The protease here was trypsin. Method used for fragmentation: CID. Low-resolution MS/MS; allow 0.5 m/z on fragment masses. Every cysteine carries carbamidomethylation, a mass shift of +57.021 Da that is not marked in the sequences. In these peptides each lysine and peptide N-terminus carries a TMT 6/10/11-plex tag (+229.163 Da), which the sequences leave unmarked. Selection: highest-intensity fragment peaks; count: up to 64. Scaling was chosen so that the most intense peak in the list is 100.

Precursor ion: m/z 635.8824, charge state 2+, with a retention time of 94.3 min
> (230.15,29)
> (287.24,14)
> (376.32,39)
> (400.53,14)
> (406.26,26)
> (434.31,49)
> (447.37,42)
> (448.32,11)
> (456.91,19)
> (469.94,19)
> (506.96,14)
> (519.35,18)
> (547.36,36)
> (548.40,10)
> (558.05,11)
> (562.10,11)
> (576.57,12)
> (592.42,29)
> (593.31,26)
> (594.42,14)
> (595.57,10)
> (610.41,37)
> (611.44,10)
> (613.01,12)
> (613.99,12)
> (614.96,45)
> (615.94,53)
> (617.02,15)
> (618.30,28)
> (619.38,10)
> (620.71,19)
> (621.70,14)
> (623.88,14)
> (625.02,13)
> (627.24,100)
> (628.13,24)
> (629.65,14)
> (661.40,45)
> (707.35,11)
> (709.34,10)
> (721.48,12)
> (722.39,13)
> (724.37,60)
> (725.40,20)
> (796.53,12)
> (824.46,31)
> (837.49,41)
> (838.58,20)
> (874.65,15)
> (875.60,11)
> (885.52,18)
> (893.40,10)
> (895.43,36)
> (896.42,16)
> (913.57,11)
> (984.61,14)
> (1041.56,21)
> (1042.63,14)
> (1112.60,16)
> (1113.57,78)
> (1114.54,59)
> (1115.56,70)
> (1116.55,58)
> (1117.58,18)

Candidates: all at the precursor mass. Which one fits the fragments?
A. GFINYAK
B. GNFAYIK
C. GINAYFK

Select A (GFINYAK). Matches (b and y ions) = 12 for A, 6 for B and 5 for C.

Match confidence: confident
Ion assignments: b1 = 287.24 | y1 = 376.32 | a2 = 406.26 | b2 = 434.31 | y2 = 447.37 | y2 isotope = 448.32 | a3 = 519.35 | b3 = 547.36 | b3 isotope = 548.40 | y3-H2O = 592.42 | y3 = 610.41 | y3 isotope = 611.44 | p-H2O++ = 627.24 | b4 = 661.40 | y4 = 724.37 | y4 isotope = 725.40 | b5 = 824.46 | y5 = 837.49 | y5 isotope = 838.58 | b6 = 895.43 | b6 isotope = 896.42 | y6 = 984.61